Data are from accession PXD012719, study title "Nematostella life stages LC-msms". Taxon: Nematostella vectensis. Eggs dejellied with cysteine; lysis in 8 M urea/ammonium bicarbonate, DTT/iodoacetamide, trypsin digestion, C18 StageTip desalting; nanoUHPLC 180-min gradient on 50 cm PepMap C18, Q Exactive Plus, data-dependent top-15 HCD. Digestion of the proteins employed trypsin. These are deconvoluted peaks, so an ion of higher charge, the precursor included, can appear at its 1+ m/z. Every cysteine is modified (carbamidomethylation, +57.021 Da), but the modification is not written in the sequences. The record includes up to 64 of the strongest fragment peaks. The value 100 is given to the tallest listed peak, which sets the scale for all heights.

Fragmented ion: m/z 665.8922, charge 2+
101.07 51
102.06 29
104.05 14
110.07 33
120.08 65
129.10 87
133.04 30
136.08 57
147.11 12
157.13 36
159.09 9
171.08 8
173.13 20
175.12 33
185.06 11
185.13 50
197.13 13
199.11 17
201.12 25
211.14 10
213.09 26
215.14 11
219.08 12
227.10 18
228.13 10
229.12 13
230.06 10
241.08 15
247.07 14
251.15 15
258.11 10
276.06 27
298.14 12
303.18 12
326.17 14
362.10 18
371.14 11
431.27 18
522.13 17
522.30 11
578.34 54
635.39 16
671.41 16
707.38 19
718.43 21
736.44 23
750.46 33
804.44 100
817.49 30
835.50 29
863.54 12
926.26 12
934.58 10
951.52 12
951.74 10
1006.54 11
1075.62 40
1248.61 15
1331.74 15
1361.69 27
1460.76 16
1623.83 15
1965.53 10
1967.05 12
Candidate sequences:
* ALAPDLPIFFVK 90%
Monoisotopic mass: 1329.7697 Da
Precursor error: +0.1 ppm
Matched intensity: 23%
From protein: Dual serine/threonine and tyrosine protein kinase (NEMVEDRAFT_v1g241055, A7RVW1)
Location: 223-234
Species: Nematostella vectensis
Matched peaks:
ion	m/z
immonium F	120.08
y1-H2O	129.10
y1	147.11
a2	157.13
b2	185.13
y6	750.46
y7	863.54
y9	1075.62